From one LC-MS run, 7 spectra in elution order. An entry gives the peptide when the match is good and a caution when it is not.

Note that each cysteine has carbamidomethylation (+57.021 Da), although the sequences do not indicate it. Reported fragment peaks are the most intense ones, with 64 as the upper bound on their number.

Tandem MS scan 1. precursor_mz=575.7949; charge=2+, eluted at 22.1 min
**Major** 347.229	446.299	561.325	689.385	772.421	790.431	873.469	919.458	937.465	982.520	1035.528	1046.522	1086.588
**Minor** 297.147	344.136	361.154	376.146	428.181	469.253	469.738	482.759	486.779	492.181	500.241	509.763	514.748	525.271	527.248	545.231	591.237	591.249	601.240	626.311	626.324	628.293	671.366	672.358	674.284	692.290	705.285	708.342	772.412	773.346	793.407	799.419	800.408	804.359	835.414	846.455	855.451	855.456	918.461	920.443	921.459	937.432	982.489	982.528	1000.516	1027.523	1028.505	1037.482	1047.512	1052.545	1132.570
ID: NVM(ox)TQN(deam)VTVK
Probability: 98%
Other contenders: nothing close
Precursor error: +4.6 ppm | Bonds covered: 6 of 9
Matched peaks:
y3: 347.229
b3: 361.154
y4: 446.299
y9-18(2+): 509.763
y5: 561.325
y6-18: 671.366
y6-17: 672.358
y6: 689.385
b6: 705.285
y7-18: 772.421
y7: 790.431
b7: 804.359
y8-64: 873.469
y8-18: 919.458
y8-17: 920.443
y8: 937.465

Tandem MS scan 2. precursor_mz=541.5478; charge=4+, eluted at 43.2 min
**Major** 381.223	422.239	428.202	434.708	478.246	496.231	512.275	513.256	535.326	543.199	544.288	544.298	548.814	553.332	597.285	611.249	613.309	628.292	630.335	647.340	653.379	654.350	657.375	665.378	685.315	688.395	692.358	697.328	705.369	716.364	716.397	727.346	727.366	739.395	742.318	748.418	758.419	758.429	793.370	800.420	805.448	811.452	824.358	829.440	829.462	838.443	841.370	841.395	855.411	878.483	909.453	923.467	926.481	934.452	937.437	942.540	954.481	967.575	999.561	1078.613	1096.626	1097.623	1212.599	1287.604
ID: VNRQN(deam)NNLIPGIATLYPHK
Probability: 40%
Other contenders: VNRQ(deam)NNNLIPGIATLYPHK, probability 30%; VN(deam)RQNNNLIPGIATLYPHK, probability 25%
Matched peaks for the leading candidate:
y3: 381.223
y4: 544.288
y10(2+): 548.814
b5: 613.309
y12-17(2+): 653.379
y5: 657.375
b6: 727.346
y6: 758.419
y7-18: 811.452
b7-17: 824.358
y7: 829.462
b7: 841.395
a8: 926.481
b8-17: 937.437
y8: 942.540
b8: 954.481
y9: 999.561
y10-18: 1078.613
y10: 1096.626

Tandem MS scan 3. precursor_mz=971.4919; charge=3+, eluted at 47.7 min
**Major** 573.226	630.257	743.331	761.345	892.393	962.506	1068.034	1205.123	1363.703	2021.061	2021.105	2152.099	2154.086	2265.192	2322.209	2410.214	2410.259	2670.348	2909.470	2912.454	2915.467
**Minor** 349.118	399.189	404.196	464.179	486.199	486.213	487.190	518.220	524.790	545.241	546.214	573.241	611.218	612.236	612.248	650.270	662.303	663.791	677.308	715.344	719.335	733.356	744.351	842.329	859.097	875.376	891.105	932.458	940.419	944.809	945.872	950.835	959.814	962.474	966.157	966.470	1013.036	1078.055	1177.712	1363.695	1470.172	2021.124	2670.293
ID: EINM(ox)SGIMPGNYIISVETQ(deam)TQTVNKK
Probability: 30%
Other contenders: EINM(ox)SGIMPGNYIISVETQTQ(deam)TVNKK, probability 30%; EINM(ox)SGIMPGNYIISVETQTQTVN(deam)KK, probability 25%; anything else, probability 15%
Matched peaks for the leading candidate:
int(NM(ox)S): 349.118
b4-18: 486.199
b4-17: 487.190
y9(2+): 524.790
b5-18: 573.241
b6-18: 630.257
a7: 733.356
b7: 761.345
b8: 892.393
y17(2+): 962.506
y19-17(2+): 1068.034
y22(2+): 1205.123
y12: 1363.703
y18: 2021.061
y19: 2152.099
y20: 2265.192
y21: 2322.209
prec: 2912.454

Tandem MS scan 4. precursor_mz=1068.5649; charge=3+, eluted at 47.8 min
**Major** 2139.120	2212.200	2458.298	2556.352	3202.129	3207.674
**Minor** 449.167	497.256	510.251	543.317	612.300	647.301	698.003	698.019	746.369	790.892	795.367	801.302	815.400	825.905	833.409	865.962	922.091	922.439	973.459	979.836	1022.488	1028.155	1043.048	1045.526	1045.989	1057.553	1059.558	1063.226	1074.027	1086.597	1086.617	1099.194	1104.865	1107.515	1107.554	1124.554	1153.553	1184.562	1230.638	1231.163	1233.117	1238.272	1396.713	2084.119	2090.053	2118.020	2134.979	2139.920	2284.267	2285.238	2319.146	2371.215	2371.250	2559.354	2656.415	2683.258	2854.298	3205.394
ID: VGDEFVVSSAKNIESVEVIDGSGRVVNQ(deam)IR
Probability: 40%
Other contenders: VGDEFVVSSAKNIESVEVIDGSGRVVN(deam)QIR, probability 30%; VGDEFVVSSAKN(deam)IESVEVIDGSGRVVNQIR, probability 5%; anything else, probability 25%
Matched peaks for the leading candidate:
int(GDEF): 449.167
b6: 647.301
b7: 746.369
b8: 833.409
b10-18: 973.459
y19(2+): 1043.048
y10: 1086.597
b23: 2319.146
y22: 2371.250
y23: 2458.298
y25: 2656.415

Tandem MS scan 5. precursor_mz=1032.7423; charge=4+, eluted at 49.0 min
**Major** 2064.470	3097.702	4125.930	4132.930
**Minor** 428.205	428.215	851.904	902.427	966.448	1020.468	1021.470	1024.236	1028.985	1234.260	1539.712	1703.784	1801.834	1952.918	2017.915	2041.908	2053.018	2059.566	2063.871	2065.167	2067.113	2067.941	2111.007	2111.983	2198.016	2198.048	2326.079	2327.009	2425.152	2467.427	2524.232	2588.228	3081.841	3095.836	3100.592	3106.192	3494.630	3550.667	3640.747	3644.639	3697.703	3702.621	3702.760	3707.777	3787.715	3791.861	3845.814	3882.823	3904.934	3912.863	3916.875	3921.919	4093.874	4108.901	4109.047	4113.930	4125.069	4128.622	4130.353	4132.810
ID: EGVIRPVGMEQNNN(deam)YVQSGTGYYSYYFPTHDIGITR at M+1
Probability: 40%
Other contenders: anything else, probability 60%
Matched peaks:
b15(2+): 851.904
y26(3+): 1020.468
b19-17(2+): 1028.985
b14: 1539.712
b16: 1801.834
y16: 1952.918
y18: 2111.007
y19: 2198.016
y20: 2326.079
y21: 2425.152
y22: 2588.228

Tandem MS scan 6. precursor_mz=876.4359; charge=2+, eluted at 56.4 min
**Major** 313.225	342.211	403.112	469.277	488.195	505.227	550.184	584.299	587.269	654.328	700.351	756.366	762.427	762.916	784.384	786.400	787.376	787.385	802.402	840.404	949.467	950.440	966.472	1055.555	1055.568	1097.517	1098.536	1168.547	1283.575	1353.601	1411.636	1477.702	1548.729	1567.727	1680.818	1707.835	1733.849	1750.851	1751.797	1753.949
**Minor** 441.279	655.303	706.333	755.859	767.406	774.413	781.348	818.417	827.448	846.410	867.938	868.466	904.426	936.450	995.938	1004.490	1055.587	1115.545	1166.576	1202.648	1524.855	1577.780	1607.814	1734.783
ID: ALGVGADAFYSLVDN(-nh3)EK
Probability: 70%
Other contenders: anything else, probability 30%
Matched peaks:
a6: 441.279
b6: 469.277
y4: 488.195
b7: 584.299
y5: 587.269
y6: 700.351
y13(2+): 706.333
y14(2+): 755.859
y14(2+) isotope: 756.366
a9: 774.413
b9-18: 784.384
y7: 787.385
b9: 802.402
y8: 950.440
y9: 1097.517
y10: 1168.547
y11: 1283.575
y13: 1411.636
y15: 1567.727
y16: 1680.818

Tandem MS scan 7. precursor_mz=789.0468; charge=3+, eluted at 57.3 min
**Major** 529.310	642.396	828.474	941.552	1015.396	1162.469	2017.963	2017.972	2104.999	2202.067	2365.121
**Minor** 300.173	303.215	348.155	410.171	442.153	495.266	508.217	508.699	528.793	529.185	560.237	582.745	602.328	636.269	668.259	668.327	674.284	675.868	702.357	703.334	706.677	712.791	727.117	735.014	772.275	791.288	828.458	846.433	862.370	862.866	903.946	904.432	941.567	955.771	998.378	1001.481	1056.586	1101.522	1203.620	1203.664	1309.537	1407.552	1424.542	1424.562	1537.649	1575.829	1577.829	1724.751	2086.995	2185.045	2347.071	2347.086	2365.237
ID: YPSPDNDPQ(deam)FFDIWLPEKR
Probability: 40%
Other contenders: YPSPDN(deam)DPQFFDIWLPEKR, probability 35%; anything else, probability 25%
Matched peaks for the leading candidate:
int(IW): 300.173
y2: 303.215
b3: 348.155
int(FFD): 410.171
int(PDND): 442.153
y8(2+): 528.793
y4: 529.310
b5: 560.237
y9(2+): 602.328
int(PQ(deam)FFD): 636.269
y5: 642.396
b6: 674.284
y10(2+): 675.868
b7-17: 772.275
y6: 828.474
y13(2+): 846.433
y7: 941.552
b9-17: 998.378
b9: 1015.396
y8: 1056.586
y18(2+): 1101.522
b10: 1162.469
y9: 1203.664
b11: 1309.537
b12-17: 1407.552
b12: 1424.562
b13: 1537.649
y16: 2017.963
y17-18: 2086.995
y17: 2104.999
y18-17: 2185.045
y18: 2202.067
prec: 2365.121

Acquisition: Species: Chryseobacterium nematophagum. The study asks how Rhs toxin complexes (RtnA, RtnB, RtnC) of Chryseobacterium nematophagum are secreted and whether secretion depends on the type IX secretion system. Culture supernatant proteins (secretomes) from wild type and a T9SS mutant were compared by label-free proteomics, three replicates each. Recorded for this sample: material: culture supernatant (secreted proteins); genotype: wild type; time: overnight culture; extract: TCA precipitation. Proteolysis: trypsin. The mass spectrometer was timsTOF HT.